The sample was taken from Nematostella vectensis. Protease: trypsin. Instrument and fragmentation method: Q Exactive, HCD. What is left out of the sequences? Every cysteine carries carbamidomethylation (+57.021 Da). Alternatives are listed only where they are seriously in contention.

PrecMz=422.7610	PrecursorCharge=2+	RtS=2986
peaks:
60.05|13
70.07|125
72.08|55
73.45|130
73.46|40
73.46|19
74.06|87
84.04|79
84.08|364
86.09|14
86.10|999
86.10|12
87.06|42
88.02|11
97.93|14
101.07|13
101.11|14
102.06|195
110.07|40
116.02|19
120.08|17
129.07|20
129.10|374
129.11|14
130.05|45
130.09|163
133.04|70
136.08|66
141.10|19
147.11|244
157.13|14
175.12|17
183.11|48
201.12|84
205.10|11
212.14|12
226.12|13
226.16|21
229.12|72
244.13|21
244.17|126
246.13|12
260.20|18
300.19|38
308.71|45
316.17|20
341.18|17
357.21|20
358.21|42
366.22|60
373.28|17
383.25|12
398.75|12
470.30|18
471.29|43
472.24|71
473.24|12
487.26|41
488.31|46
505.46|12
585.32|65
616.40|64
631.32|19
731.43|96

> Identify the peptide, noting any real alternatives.
- LDKDILK | 0.99

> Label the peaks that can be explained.
m/z 86.10: immonium L/I
m/z 129.10: y1-H2O
m/z 84.08: immonium K-NH3
m/z 147.11: y1
m/z 130.09: y1-NH3
m/z 731.43: y6
m/z 201.12: a2
m/z 229.12: b2
m/z 472.24: b4
m/z 585.32: b5
m/z 616.40: y5
m/z 366.22: y6++
m/z 488.31: y4
m/z 308.71: y5++
m/z 300.19: y5-NH3++
m/z 244.13: internal DK
m/z 357.21: b3
m/z 470.30: y4-H2O
m/z 260.20: y2
m/z 373.28: y3
m/z 101.11: immonium K

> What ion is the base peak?
The m/z 86.10 peak is immonium L/I, meaning the immonium ion of leucine or isoleucine.